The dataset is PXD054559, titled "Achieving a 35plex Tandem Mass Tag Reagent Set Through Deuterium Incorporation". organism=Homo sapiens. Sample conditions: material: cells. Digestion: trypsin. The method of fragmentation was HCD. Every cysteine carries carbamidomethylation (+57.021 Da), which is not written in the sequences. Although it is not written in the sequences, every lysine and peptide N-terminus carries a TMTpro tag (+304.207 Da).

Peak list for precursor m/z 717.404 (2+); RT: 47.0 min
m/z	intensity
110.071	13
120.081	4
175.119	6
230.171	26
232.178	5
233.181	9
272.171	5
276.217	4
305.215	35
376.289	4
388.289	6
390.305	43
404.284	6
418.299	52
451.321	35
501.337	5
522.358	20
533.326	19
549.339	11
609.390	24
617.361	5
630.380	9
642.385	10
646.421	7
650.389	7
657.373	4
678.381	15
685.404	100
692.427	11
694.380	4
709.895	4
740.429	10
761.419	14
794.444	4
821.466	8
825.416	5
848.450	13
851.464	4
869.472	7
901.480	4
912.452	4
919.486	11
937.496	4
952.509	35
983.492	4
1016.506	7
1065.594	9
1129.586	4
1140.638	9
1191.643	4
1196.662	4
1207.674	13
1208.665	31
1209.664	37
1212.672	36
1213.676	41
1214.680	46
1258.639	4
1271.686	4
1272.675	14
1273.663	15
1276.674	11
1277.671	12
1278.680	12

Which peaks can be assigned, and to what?
451.321 is y1, 522.358 is y2, 609.390 is y3, 740.429 is y4, 869.472 is y5, 1016.506 is y6, 418.299 is b1, 694.380 is b3, 825.416 is b4, 912.452 is b5, 983.492 is b6, 851.464 is y5-H2O, 952.509 is y6-CH4SO, 501.337 is b2-CH4SO, 630.380 is b3-CH4SO, 761.419 is b4-CH4SO, 848.450 is b5-CH4SO, 919.486 is b6-CH4SO, 390.305 is a1, 685.404 is precursor-CH4SO²⁺, 305.215 is cleaved tag

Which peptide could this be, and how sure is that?
IM[Oxidation]EMSAK
Probability: 95%
Could also be: none in contention

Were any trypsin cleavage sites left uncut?
There are none.